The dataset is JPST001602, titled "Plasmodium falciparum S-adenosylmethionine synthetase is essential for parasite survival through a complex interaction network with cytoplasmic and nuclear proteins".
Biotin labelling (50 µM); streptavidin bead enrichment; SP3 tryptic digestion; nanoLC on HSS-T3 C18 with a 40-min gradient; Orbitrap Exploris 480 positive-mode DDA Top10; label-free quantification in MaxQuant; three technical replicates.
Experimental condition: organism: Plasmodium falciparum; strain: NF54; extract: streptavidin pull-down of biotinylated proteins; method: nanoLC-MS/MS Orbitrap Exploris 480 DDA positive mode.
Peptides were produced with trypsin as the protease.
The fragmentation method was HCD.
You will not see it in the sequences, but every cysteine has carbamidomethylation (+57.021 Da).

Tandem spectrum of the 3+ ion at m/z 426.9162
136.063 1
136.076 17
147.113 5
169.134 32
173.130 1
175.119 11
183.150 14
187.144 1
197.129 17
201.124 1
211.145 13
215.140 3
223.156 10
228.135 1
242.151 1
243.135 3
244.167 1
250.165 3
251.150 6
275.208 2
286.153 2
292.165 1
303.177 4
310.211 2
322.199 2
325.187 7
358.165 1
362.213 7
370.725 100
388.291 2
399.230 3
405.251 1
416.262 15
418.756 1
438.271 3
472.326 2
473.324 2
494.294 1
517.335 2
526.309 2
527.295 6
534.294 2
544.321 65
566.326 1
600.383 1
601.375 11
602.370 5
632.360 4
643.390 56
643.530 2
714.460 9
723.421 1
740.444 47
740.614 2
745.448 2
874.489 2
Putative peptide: YKLEIDEIKK [probable, 90%]
PTMs: none | Chemical formula: C59H99N13O18 | Precursor error: +2.9 ppm
Explained peaks: imm. Y at 136.076 | y1 at 147.113 | y5 at 632.360 | y4-18^2+ at 250.165 | y6 at 745.448 | y2 at 275.208 | y7 at 874.489 | y4 at 517.335 | y3 at 388.291 | b4 at 534.294 | b2 at 292.165 | y8^2+ at 494.294 | b3 at 405.251
Looks chimeric with: LPVQLQR (2+), giving y1 at 175.119 | b2 at 211.145 | y2 at 303.177 | b3 at 310.211 | y3 at 416.262 | b4 at 438.271 | y4 at 544.321 | y5 at 643.390 | y6 at 740.444